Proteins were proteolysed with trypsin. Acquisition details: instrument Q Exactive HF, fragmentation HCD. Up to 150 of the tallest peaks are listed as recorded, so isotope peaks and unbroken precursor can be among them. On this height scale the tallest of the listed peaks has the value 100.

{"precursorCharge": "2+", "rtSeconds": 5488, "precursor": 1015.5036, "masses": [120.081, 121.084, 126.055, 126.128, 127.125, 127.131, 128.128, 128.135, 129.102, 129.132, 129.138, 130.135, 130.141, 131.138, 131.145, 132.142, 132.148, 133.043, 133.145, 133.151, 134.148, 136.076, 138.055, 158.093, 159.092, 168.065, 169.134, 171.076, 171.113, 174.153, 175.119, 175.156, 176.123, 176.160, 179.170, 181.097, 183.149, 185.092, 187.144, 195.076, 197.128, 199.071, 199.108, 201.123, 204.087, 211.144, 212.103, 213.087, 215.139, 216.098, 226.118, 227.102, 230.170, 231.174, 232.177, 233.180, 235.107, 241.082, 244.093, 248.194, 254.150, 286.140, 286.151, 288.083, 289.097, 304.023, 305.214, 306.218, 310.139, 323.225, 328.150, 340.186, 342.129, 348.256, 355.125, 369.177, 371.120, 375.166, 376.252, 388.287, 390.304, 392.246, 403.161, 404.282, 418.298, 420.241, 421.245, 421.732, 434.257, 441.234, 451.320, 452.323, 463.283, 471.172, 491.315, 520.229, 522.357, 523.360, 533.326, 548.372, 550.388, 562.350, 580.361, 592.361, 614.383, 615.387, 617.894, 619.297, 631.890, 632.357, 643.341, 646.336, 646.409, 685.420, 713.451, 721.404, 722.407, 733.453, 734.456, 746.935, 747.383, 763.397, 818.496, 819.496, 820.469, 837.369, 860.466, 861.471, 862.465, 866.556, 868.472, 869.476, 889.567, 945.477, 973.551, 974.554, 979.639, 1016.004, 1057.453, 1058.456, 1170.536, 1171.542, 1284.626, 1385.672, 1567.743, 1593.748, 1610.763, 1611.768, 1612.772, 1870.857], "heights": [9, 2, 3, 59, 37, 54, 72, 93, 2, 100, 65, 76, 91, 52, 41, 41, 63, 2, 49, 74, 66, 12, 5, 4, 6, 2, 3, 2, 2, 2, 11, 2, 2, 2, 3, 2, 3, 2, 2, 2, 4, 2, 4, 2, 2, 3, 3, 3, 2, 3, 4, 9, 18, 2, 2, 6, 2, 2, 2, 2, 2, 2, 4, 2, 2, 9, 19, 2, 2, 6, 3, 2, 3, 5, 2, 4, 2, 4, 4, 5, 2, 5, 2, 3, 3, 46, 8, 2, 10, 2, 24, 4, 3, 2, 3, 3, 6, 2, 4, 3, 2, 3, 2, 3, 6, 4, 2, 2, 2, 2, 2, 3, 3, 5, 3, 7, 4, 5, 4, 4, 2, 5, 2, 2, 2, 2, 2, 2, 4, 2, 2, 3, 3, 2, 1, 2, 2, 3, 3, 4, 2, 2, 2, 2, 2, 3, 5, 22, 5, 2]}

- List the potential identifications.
  [+304.2071]-DPETLLGYSMVGC[+57.0215]QR [very strong, 99%]

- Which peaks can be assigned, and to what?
  - reporter ion, 126.128
- reporter ion, 127.125
- reporter ion, 127.131
- reporter ion, 128.128
- reporter ion, 128.135
- reporter ion, 129.132
- reporter ion, 129.138
- reporter ion, 130.135
- reporter ion, 130.141
- reporter ion, 131.138
- reporter ion, 131.145
- reporter ion, 132.142
- reporter ion, 132.148
- immonium C(cam), 133.043
- reporter ion, 133.145
- reporter ion, 133.151
- reporter ion, 134.148
- immonium Y, 136.076
- y1-NH3, 158.093
- y1, 175.119
- y1 isotope, 176.123
- y2-NH3, 286.151
- intact tag, 305.214
- intact tag isotope, 306.218
- internal-PET-H2O, 310.139
- internal-PET, 328.150
- internal-SMVG, 375.166
- a1, 392.246
- b1, 420.241
- b1 isotope, 421.245
- internal-PETL, 441.234
- y4, 520.229
- y5, 619.297
- b3, 646.336
- b4, 747.383
- y7, 837.369
- b5, 860.466
- b5 isotope, 861.471
- b6, 973.551
- b6 isotope, 974.554
- y9, 1057.453
- y9 isotope, 1058.456
- y10, 1170.536
- y10 isotope, 1171.542
- y14-NH3, 1593.748
- y14, 1610.763

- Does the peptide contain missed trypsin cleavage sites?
  Missed sites: 0.

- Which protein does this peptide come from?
  Fatty acid synthase (Fasn, P12785), residues 123 to 137.